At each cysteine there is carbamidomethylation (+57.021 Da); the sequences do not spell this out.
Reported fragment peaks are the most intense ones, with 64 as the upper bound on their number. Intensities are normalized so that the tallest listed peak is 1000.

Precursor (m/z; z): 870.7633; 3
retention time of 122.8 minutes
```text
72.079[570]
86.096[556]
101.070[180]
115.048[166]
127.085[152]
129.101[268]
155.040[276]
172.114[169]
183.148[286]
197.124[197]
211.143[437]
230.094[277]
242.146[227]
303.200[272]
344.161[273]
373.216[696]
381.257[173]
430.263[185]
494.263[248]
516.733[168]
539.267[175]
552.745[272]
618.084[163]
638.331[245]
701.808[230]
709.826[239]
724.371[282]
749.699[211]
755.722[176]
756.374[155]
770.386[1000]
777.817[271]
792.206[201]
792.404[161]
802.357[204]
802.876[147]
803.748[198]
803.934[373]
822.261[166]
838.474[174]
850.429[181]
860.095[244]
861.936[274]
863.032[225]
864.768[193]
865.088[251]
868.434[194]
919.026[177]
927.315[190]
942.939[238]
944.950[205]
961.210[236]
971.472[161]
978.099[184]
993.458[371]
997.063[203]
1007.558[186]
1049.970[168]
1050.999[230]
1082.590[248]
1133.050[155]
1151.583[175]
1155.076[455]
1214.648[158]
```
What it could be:
1. SDVPIITPNELAEADGLLFGFPTR with a calcium ion in place of two protons (+37.947 Da); the site is not settled [40%]
Neutral mass: 2609.268 Da
Identified fragments:
Imm-V 72.079
Imm-L/I 86.096
y(3) 373.216
y(6) 724.371
y(21)+++ 770.386
precursor-NH3+++ 865.088
y(17)++ 942.939
y(18)++ 993.458
y(9) 1007.558
y(21)++ 1155.076

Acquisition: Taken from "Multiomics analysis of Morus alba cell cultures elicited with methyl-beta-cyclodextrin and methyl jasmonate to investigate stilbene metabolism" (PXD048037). Material from Morus alba was analysed. The sample: material: suspension culture cells; extract: total protein, phenol extraction, tryptic digest. Digestion was done with trypsin. Fragmentation: CID; instrument: 6550 iFunnel Q-TOF LC/MS.